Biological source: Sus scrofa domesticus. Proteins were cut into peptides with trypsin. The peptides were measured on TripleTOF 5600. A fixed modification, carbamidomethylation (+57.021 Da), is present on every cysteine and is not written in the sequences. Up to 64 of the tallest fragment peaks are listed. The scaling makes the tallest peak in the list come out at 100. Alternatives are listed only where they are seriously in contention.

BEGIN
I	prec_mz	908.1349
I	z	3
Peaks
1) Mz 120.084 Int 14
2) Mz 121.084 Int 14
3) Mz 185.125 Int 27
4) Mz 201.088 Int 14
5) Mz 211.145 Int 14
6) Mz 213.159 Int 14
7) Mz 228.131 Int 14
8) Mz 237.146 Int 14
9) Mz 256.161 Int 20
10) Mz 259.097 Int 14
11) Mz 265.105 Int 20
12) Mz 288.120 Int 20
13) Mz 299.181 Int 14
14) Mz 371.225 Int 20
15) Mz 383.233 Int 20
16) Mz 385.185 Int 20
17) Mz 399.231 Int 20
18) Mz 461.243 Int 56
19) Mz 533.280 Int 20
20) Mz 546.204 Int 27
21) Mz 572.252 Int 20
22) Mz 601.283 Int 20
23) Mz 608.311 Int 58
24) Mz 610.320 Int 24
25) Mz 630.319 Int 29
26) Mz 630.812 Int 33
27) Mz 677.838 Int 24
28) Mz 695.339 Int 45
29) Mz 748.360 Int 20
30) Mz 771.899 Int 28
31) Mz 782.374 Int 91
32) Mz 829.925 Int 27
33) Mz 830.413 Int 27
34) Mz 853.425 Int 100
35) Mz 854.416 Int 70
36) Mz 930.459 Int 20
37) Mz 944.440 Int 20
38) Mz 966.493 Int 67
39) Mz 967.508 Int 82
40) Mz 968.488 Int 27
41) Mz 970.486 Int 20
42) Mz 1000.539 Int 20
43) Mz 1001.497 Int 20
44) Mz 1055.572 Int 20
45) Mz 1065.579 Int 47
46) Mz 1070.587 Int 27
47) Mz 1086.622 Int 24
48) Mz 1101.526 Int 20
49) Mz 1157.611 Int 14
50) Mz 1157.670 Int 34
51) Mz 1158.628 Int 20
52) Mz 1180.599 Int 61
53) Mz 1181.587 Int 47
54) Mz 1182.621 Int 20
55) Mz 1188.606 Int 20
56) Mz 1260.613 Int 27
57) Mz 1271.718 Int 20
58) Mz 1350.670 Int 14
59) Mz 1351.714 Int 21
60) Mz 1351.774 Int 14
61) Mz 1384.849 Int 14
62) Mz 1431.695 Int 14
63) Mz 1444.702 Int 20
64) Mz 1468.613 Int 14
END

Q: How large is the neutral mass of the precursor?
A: 2721.383 Da = 3 × (m/z − 1.00728).

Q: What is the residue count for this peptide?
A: Peptide length = 27 residues.

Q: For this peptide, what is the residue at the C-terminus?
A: That is arginine (R).

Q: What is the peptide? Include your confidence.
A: LAASEEEAKATASLAVDVIASSFGQTR
Probability: 99%
Other contenders: none in contention

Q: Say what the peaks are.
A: 120.084: F immonium, 185.125: b2, 213.159: int. VI, 256.161: b3, 288.120: int. ASE, 371.225: int. SLAV, 461.243: y4, 533.280: y10++, 601.283: b6, 608.311: y5, 630.319: b13++, 677.838: b14-H2O++, 695.339: y6, 771.899: b16++, 782.374: y7, 853.425: y8, 966.493: y9, 1065.579: y10, 1101.526: b11, 1180.599: y11, 1181.587: y23-H2O++, 1260.613: y25-H2O++, 1350.670: y13

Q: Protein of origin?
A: Arginase 2 (ARG2, A0A8D1QMC9), residues 359 to 385.

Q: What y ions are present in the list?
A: y4, y5, y6, y7, y8, y9, y10, y11 and y13.

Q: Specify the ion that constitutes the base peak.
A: The signal at m/z 853.425 corresponds to y8, namely the last 8 residues (ASSFGQTR), charge 1+.